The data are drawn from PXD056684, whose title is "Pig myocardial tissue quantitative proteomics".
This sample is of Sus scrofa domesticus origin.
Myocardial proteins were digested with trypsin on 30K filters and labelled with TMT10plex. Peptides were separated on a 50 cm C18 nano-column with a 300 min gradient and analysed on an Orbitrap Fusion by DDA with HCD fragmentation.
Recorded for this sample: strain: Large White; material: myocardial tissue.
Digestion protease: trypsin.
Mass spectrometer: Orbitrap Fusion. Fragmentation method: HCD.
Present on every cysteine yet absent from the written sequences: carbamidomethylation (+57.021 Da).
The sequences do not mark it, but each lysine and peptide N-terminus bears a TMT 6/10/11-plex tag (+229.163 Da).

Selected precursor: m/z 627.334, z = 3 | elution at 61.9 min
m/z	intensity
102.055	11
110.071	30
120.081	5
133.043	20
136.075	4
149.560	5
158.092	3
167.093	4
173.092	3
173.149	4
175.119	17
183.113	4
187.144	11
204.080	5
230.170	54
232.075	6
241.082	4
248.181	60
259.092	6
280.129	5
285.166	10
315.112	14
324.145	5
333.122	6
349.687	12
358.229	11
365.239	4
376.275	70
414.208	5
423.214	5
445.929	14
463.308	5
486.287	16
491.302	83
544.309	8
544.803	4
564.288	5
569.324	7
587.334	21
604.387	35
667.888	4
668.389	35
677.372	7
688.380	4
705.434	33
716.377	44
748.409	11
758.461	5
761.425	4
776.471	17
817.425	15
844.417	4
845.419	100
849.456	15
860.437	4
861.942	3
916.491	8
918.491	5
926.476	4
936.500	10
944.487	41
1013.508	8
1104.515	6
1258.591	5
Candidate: QQTEEVCATIDK (99%)
Modifications: only the fixed ones
Share of listed intensity explained: 67%
Bond coverage: 11 of 11
Fragment ions: 102.06 = Imm-E; 133.04 = Imm-C(cam); 173.09 = AT internal; 204.08 = CA-CO internal; 230.17 = tag ion; 232.08 = CA internal; 241.08 = EE-H2O internal; 259.09 = EE internal; 315.11 = CAT-H2O internal; 333.12 = CAT internal; 358.23 = b1; 376.28 = y1; 486.29 = b2; 491.30 = y2; 569.32 = b3-H2O; 587.33 = b3; 604.39 = y3; 688.38 = a4; 705.43 = y4; 716.38 = b4; 758.46 = y5-H2O; 776.47 = y5; 817.43 = a5; 845.42 = b5; 916.49 = a6; 918.49 = y6-H2O; 926.48 = b6-H2O; 936.50 = y6; 944.49 = b6; 1104.52 = b7; 1258.59 = b9-H2O